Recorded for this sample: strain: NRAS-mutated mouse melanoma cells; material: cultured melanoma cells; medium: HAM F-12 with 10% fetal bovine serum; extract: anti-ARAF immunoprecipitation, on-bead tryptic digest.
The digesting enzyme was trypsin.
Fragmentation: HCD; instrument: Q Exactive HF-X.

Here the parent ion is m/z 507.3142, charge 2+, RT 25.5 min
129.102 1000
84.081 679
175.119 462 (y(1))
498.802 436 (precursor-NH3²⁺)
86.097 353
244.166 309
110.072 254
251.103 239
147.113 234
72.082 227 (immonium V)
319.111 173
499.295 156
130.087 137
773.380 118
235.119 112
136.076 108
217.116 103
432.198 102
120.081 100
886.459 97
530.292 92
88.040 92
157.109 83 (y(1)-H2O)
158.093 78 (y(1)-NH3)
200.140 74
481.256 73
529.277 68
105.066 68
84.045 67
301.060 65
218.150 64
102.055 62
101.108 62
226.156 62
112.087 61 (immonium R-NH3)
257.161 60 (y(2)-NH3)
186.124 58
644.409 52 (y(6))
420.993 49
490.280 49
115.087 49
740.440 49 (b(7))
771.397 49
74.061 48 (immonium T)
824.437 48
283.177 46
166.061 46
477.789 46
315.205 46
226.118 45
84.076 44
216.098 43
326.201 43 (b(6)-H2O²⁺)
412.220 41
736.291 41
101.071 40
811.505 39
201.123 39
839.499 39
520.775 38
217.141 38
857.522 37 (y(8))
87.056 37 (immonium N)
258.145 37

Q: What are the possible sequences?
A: RNVVVTAVR, secure, 98%
Further peaks fit a co-eluting peptide: KLNESQAPK/2 at m/z 507.78, with 147.113 y(1), 244.166 y(2), 315.205 y(3), 530.292 y(5), 771.397 b(7), 773.380 y(7), 886.459 y(8)